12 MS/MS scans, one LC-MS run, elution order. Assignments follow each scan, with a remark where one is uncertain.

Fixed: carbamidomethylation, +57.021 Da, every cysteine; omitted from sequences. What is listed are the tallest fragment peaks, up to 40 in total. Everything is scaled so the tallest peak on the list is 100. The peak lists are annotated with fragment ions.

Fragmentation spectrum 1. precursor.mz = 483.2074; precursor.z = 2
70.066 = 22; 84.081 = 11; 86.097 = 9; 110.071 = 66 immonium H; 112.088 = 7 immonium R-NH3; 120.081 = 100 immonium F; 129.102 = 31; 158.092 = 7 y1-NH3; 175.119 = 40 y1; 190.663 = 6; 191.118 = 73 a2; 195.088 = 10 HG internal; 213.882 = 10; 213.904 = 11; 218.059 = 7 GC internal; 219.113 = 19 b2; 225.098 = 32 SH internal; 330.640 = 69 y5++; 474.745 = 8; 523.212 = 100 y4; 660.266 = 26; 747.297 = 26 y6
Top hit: AFSHGCMR [95%]
Modifications: only the fixed ones; Share of listed intensity explained: 81%; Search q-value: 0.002; Observed mass: 964.400 Da; Order not shown by the fragments: A1-F2, G5-M7

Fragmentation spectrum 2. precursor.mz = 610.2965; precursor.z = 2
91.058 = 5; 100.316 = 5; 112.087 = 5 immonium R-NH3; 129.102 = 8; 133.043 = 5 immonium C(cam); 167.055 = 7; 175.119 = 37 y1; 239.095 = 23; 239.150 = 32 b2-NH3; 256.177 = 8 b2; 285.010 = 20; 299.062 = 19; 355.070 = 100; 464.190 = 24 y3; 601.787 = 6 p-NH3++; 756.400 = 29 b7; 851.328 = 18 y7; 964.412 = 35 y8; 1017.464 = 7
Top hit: VRLSGQDCER [90%]
Modifications: only the fixed ones; Share of listed intensity explained: 51%; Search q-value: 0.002; Observed mass: 1218.578 Da; Order not shown by the fragments: V1-R2, S4-D7, C8-E9

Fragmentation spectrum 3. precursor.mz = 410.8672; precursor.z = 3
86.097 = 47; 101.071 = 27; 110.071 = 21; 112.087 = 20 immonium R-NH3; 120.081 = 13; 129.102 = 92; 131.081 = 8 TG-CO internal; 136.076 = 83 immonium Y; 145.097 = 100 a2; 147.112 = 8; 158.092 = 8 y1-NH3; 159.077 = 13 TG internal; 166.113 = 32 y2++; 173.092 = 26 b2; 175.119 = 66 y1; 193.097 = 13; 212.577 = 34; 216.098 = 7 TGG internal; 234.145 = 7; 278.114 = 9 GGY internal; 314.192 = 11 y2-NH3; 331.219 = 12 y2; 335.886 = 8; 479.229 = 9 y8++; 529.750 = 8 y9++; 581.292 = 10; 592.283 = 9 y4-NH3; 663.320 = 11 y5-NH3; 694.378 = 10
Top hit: ATTGGYAYDRR [75%]
Observed mass: 1229.580 Da

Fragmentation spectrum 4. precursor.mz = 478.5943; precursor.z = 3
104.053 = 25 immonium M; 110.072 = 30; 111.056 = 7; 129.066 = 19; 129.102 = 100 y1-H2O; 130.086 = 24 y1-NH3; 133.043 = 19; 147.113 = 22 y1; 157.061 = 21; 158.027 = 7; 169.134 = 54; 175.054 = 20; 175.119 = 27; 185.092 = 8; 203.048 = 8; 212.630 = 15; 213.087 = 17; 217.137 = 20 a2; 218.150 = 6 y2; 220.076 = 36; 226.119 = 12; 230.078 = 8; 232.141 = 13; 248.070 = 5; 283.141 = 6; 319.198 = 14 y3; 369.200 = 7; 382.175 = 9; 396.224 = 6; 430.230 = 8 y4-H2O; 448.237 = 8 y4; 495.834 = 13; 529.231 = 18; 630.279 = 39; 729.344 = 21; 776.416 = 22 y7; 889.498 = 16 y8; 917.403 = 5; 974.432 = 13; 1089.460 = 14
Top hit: IMGDKIEAKETAK [98%]
Modifications: none; Share of listed intensity explained: 36%; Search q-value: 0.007; Observed mass: 1432.761 Da; Order not shown by the fragments: I1-K5, E7-K9

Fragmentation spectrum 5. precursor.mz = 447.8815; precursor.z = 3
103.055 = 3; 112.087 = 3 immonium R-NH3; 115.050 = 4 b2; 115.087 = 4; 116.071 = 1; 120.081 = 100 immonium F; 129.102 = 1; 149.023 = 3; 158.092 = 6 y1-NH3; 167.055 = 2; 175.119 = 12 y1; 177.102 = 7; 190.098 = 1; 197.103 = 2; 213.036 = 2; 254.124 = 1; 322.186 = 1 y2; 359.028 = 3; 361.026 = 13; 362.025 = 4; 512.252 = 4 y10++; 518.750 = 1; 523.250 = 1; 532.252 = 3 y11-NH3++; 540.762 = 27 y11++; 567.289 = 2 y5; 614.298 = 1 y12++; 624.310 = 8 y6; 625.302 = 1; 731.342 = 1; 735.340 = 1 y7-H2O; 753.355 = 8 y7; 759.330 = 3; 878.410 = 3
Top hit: GGFGGGREGGSTFR [98%]
Modifications: none; Share of listed intensity explained: 75%; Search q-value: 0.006; Observed mass: 1340.623 Da; Order not shown by the fragments: G5-R7, G10-T12

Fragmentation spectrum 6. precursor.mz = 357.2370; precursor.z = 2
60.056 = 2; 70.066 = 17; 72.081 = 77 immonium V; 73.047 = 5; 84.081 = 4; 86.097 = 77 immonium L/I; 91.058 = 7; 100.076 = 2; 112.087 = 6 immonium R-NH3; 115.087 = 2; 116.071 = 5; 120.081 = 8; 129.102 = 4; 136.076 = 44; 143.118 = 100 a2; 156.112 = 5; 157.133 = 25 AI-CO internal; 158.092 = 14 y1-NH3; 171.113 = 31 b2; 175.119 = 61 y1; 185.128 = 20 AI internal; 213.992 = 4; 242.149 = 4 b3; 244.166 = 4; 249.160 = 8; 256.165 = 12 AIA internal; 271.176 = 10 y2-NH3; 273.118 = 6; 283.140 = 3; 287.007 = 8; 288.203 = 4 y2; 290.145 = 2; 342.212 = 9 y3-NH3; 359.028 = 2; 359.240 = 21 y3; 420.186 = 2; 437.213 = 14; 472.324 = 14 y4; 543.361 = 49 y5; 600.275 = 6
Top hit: AVAIALR [80%]
Observed mass: 712.459 Da

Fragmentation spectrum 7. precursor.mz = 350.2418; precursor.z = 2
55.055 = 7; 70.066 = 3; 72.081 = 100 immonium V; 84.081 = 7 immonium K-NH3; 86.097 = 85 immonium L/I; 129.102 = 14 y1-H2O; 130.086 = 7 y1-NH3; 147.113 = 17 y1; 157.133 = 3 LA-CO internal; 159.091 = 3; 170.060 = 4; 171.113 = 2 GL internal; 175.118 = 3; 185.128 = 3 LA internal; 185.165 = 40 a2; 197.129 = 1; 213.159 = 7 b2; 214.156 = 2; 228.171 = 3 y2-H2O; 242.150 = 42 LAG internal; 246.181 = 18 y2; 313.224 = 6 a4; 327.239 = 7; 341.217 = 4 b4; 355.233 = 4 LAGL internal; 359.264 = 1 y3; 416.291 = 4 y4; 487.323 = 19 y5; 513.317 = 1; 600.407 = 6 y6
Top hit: VLAGLVK [95%]
Modifications: none; Share of listed intensity explained: 93%; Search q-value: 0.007; Observed mass: 698.469 Da; Order not shown by the fragments: none

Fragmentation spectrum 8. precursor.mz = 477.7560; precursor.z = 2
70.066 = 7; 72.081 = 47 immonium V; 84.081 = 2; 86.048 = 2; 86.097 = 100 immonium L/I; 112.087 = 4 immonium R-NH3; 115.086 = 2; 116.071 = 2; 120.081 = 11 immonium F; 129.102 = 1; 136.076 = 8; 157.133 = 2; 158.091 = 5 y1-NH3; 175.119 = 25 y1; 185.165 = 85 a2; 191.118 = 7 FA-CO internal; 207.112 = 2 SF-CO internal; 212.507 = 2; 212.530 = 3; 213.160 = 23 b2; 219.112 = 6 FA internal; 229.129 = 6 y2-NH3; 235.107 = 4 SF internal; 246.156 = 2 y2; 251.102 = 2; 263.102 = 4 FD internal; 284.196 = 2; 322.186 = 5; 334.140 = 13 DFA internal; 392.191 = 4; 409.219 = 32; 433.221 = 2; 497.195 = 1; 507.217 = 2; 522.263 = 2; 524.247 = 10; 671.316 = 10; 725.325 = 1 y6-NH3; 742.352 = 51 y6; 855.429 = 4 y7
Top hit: VISFDFAR [50%]
Observed mass: 953.497 Da

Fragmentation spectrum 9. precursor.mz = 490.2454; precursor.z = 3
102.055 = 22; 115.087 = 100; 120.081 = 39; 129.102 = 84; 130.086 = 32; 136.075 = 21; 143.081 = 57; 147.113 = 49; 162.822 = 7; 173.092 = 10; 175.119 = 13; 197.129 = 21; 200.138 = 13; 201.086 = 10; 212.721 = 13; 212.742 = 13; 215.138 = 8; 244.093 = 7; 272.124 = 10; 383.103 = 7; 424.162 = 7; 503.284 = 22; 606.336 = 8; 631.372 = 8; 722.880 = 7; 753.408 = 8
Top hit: unknown
Observed mass: 1467.714 Da

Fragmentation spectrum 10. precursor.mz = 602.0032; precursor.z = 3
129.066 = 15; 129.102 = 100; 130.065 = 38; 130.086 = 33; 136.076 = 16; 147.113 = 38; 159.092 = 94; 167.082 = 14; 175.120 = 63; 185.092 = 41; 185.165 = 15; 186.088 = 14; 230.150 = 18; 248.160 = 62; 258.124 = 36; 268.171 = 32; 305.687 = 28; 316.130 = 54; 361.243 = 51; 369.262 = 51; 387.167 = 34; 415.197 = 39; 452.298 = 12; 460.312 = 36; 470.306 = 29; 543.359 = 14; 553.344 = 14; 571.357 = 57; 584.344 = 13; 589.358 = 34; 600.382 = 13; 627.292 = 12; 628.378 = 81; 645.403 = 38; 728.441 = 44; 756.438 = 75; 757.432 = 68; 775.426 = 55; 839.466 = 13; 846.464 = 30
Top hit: no confident match
Observed mass: 1802.988 Da

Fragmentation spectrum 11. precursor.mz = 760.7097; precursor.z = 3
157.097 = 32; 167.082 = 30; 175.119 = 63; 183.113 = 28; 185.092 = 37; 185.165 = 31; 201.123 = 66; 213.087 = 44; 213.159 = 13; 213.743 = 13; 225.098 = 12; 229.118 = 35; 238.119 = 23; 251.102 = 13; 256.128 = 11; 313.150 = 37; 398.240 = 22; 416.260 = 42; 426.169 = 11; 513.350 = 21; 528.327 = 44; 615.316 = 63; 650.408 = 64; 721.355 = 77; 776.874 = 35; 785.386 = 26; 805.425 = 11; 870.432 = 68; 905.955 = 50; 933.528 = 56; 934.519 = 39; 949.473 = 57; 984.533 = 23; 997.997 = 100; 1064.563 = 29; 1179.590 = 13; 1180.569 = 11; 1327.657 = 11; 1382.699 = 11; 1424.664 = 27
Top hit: no reliable match
Observed mass: 2279.107 Da

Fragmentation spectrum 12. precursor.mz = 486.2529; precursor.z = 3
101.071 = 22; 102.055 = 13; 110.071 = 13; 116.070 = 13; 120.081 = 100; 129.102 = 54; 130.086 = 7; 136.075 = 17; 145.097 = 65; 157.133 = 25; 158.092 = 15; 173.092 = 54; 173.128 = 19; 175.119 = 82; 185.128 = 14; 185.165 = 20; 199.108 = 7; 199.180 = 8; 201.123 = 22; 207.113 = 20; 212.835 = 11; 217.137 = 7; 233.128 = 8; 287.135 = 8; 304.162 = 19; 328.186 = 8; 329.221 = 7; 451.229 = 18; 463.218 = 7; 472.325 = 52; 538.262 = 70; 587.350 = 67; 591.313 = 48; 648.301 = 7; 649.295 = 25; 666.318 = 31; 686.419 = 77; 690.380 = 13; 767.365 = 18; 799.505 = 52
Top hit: no peptide assigned
Observed mass: 1455.737 Da

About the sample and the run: Biological source: Hyphomicrobium sp. MC8b. Recorded for this sample: strain: MC8b; material: cells; medium: mineral minimal medium; time: exponential phase; genome: PRJEB40967. Cleaved with trypsin. Instrument for these spectra: Q Exactive HF.